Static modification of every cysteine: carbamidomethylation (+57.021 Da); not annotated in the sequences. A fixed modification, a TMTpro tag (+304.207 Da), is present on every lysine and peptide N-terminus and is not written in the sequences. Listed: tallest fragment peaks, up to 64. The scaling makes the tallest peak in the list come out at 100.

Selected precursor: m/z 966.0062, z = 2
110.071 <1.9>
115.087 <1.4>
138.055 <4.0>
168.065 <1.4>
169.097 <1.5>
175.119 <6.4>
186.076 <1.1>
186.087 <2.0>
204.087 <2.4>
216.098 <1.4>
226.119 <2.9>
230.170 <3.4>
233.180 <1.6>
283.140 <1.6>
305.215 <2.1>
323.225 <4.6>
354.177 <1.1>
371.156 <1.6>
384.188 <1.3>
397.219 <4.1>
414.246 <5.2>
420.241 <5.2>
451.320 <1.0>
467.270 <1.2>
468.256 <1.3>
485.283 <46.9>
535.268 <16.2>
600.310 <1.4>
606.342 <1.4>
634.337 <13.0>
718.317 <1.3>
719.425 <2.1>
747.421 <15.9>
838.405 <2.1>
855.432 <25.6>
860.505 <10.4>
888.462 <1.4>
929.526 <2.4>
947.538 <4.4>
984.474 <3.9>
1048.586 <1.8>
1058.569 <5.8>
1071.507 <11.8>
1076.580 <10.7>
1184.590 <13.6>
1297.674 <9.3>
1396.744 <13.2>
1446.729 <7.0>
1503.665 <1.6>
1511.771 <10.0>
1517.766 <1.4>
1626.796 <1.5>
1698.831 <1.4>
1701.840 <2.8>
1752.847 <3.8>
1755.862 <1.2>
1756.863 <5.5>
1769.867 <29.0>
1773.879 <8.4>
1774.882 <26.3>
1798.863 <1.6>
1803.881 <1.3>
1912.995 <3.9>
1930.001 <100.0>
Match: DDVILSEPSADAPAAR
Estimated confidence: 99%
Modified residues: only the fixed ones | Elemental formula: C76[13C]7H136N20[15N]2O30 | Monoisotopic mass: 1929.9968 Da | Error: +0.5 ppm | Share of listed intensity explained: 53% | Source protein: Integral membrane protein 2B (Itm2b, Q5XIE8) | Position in protein: 96-111 | Species: Rattus norvegicus | Measured neutral mass: 1929.998 Da | Order not fixed by the main ion series: P8-A10, P13-A15
Fragment ions: 169.097 int(AP); 175.119 y(1); 305.215 whole tag; 371.156 int(PSAD); 397.219 y(4)-17; 414.246 y(4); 420.241 b(1); 468.256 y(5)-17; 485.283 y(5); 535.268 b(2); 600.310 y(6); 606.342 a(3); 634.337 b(3); 719.425 a(4); 747.421 b(4); 838.405 y(9)-17; 855.432 y(9); 860.505 b(5); 929.526 b(6)-18; 947.538 b(6); 984.474 y(10); 1048.586 a(7); 1058.569 b(7)-18; 1071.507 y(11); 1076.580 b(7); 1184.590 y(12); 1297.674 y(13); 1396.744 y(14); 1446.729 b(11); 1511.771 y(15); 1517.766 b(12)

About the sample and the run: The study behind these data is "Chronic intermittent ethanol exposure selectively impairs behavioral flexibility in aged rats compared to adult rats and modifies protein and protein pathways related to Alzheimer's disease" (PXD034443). Species: Rattus norvegicus. Sample conditions: material: hippocampus; time: young adult (8 weeks old at start); tmt mix: ethanol gavage and water gavage rats; fraction: 6. Enzymatic digestion was performed using trypsin. Instrument used: Q Exactive HF.